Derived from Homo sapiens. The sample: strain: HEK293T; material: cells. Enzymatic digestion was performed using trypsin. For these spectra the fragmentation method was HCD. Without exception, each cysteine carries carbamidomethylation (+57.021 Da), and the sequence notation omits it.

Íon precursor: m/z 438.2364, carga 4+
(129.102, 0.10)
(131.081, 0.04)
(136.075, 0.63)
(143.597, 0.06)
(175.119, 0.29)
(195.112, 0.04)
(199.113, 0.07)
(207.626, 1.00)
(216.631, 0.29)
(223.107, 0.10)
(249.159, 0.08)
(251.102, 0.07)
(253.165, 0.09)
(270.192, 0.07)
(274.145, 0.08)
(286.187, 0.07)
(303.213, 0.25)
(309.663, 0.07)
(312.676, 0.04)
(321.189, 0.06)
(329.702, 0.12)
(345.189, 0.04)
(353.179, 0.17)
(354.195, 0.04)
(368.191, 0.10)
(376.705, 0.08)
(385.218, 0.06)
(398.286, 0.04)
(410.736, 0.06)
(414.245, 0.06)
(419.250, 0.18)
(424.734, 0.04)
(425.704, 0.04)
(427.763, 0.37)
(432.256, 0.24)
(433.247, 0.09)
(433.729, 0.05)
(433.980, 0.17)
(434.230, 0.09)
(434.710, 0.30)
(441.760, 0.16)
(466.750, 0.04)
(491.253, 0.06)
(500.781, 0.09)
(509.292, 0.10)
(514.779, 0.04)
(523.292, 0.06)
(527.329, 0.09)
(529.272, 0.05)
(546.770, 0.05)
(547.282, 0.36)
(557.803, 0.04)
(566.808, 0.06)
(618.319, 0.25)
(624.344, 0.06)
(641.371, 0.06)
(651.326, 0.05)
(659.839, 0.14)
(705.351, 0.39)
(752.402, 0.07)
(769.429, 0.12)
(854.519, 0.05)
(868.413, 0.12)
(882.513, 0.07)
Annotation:
| m/z | ion |
|---|---|
| 175.119 | y_1 +R |
| 303.213 | y_2 +K |
| 432.256 | y_3 +E |
| 216.631 | y_3^2 |
| 547.282 | y_4 +D |
| 274.145 | y_4^2 |
| 618.319 | y_5 +A |
| 309.663 | y_5^2 |
| 705.351 | y_6 +S |
| 353.179 | y_6^2 |
| 868.413 | y_7 +Y |
| 434.710 | y_7^2 |
| 491.253 | y_8^2 +I |
| 270.192 | b_2 +LR |
| 398.286 | b_3 +K |
| 527.329 | b_4 +E |
| 641.371 | b_5 +N |
| 321.189 | b_5^2 |
| 769.429 | b_6 +Q |
| 385.218 | b_6^2 |
| 882.513 | b_7 +I |
| 441.760 | b_7^2 |
| 523.292 | b_8^2 +Y |
| 566.808 | b_9^2 +S |
| 659.839 | b_11^2 +AD |
| 286.187 | y_2-17 |
| 143.597 | y_2-17^2 |
| 414.245 | y_3-18 |
| 207.626 | y_3-18^2 |
| 529.272 | y_4-18 |
| 425.704 | y_7-18^2 |
| 546.770 | y_9-17^2 |
| 253.165 | b_2-17 |
| 624.344 | b_5-17 |
| 312.676 | b_5-17^2 |
| 752.402 | b_6-17 |
| 376.705 | b_6-17^2 |
| 433.247 | b_7-17^2 |
| 514.779 | b_8-17^2 |
| 557.803 | b_9-18^2 |
| 651.326 | b_11-17^2 |
| 854.519 | a_7 |
| 433.729 | parent-18^4 |
| 433.980 | parent-17^4 |
| 223.107 | int YS-28 |
| 251.102 | int YS |
| 136.075 | imm. Y |
| 434.230 | parent-17^4+i |
Possible sequences:
1. LRKENQIYSADEKR [99%]
Mods: none; Elemental formula: C74H124N24O25; Matched intensity: 82%; Backbone bonds with an ion: 12 of 13; Residues the ladder does not order: L1-R2